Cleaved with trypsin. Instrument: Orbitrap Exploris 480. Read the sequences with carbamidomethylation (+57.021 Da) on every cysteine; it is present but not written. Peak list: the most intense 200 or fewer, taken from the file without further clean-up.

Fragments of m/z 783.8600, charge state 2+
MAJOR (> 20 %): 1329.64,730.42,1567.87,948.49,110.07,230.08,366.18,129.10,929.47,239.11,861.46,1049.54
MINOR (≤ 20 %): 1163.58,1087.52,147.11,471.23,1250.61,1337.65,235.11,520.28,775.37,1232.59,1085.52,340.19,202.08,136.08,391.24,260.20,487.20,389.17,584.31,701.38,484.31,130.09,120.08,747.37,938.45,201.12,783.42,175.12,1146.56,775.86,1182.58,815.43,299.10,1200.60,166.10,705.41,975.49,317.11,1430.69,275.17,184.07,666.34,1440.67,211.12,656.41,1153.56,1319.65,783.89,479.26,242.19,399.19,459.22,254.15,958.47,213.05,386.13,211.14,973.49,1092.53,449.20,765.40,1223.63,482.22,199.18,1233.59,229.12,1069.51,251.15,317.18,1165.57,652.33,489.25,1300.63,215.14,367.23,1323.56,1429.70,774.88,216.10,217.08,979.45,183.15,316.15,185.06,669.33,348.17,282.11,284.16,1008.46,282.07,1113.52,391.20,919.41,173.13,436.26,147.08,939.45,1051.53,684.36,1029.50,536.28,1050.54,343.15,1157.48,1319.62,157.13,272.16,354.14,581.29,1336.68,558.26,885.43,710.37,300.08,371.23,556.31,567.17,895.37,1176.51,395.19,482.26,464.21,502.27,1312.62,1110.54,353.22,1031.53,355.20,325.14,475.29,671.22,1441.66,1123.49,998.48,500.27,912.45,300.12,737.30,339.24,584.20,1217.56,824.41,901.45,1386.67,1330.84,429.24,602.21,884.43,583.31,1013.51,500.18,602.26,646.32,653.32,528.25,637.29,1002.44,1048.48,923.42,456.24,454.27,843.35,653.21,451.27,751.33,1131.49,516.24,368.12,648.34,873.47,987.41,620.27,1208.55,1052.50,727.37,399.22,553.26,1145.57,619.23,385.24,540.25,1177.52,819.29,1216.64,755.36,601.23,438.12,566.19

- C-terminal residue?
  The residue is lysine (K).

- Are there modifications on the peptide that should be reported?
  No reportable modification.

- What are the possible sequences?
  NDSSNTSMPIEMIK
P(correct): 0.99
Competing matches: none

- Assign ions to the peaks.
  129.10  y1-18
130.09  y1-17
147.11  y1
202.08  a2
213.05  b2-17
230.08  b2
242.19  y2-18
260.20  y2
299.10  b3-18
300.08  b3-17
317.11  b3
340.19  internal PIE
386.13  b4-18
391.24  y3
471.23  internal MPIE
500.18  b5-18
502.27  y4-18
520.28  y4
584.31  internal PIEMI
601.23  b6-18
602.21  b6-17
619.23  b6
730.42  y6
819.29  b8-18
861.46  y7
948.49  y8
1031.53  y9-18
1049.54  y9
1050.54  y9 iso1
1145.57  y10-18
1146.56  y10-17
1163.58  y10
1250.61  y11
1319.65  y12-18
1337.65  y12

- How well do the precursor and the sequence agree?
  Calculation gives m/z 783.8605, hence an error of -0.7 ppm.